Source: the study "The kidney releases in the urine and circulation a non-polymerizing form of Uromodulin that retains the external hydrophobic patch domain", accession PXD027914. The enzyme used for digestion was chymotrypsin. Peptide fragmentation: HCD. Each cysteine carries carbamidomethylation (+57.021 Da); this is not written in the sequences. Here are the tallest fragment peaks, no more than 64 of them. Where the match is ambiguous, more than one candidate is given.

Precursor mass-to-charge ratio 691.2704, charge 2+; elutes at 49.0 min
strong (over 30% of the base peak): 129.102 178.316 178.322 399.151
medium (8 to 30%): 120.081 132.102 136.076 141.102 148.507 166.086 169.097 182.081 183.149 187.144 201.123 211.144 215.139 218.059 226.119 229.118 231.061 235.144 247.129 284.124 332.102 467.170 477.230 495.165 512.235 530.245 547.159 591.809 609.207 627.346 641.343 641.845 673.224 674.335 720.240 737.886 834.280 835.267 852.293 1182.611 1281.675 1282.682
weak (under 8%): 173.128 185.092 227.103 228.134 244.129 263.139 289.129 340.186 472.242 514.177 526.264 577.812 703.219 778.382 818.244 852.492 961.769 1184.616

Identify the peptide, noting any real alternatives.
CGNYNQDPADDL
Match confidence: 0.99

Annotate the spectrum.
y1 = 132.102, y2 = 247.129, y5 = 530.245, b2 = 218.059, b3 = 332.102, b4 = 495.165, b5 = 609.207, b7 = 852.293, y2-18 = 229.118, y5-18 = 512.235, b6-17 = 720.240, b7-18 = 834.280, b7-17 = 835.267, a4 = 467.170, int. DPA = 284.124, int. DPAD = 399.151, immonium Y = 136.076